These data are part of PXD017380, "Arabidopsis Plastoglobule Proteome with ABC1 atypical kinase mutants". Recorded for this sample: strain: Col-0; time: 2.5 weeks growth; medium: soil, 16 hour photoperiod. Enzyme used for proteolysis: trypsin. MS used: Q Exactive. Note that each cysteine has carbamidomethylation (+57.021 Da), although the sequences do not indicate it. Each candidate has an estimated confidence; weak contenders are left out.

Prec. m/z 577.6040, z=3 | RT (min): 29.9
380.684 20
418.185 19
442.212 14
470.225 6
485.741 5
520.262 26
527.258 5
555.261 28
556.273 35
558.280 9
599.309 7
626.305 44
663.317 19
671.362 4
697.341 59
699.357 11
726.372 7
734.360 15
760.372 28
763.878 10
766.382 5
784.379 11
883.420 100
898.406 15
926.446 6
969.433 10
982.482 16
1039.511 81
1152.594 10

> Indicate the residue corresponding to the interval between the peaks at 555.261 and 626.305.
The two peaks differ by 71.044; this matches alanine (A), residue mass 71.037.

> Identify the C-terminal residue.
The residue is arginine (R).

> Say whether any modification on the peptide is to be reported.
Yes, it has oxidation on M2.

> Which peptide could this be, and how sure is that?
GM[Oxidation]EGSTLGVWAAHGEGR
Confidence: 0.99

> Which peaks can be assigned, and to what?
| m/z | ion |
|---|---|
| 442.212 | y8++ |
| 520.262 | y10++ |
| 555.261 | y5+ |
| 556.273 | prec-CH4SO+++ |
| 626.305 | y6+ |
| 697.341 | y7+ |
| 699.357 | y14++ |
| 763.878 | y15++ |
| 883.420 | y8+ |
| 982.482 | y9+ |
| 1039.511 | y10+ |
| 1152.594 | y11+ |

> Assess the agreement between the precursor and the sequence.
Using the theoretical m/z of 577.6020, one obtains an error of +3.4 ppm.

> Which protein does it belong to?
Probable phosphoribosylformylglycinamidine synthase, chloroplastic/mitochondrial (At1g74260, Q9M8D3), residues 1290 to 1306; the same sequence is also encoded elsewhere (other genes: 4).